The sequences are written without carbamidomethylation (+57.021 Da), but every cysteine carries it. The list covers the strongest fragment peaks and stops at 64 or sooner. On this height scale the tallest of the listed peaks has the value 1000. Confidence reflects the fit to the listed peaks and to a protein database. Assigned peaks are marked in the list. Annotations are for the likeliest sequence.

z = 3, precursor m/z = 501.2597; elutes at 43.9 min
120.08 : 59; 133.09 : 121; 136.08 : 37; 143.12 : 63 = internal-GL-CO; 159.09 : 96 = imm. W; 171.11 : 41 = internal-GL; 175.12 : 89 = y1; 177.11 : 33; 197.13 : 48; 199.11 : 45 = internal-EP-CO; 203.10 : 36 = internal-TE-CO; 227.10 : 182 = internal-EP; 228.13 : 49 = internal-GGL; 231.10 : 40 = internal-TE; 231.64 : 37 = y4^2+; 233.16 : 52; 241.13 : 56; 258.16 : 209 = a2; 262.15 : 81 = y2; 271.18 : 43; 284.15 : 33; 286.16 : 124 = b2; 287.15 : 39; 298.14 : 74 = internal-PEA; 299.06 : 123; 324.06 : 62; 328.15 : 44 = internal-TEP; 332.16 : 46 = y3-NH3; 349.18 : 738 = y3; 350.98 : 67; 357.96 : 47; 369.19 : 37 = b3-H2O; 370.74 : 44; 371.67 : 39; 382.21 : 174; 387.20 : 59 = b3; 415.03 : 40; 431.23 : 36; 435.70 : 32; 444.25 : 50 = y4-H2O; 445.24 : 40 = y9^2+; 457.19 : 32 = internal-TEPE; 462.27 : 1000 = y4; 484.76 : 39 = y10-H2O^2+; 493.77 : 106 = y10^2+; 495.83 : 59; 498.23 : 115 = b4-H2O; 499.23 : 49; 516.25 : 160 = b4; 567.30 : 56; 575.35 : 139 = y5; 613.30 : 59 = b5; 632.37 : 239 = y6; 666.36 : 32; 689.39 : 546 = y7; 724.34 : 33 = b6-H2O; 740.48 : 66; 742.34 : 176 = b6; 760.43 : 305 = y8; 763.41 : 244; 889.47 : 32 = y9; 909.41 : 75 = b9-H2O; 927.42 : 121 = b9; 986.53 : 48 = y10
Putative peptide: WVTEPEAGGLLSSR
Match probability: 99%
Theoretical neutral mass: 1500.7573 Da
Precursor mass error: +0.0 ppm
Explained intensity: 76%
Protein: Rho guanine nucleotide exchange factor 25 (ARHGEF25, Q86VW2)
Protein's organism: Homo sapiens

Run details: Organism(s): Homo sapiens. How were the ions fragmented? By HCD.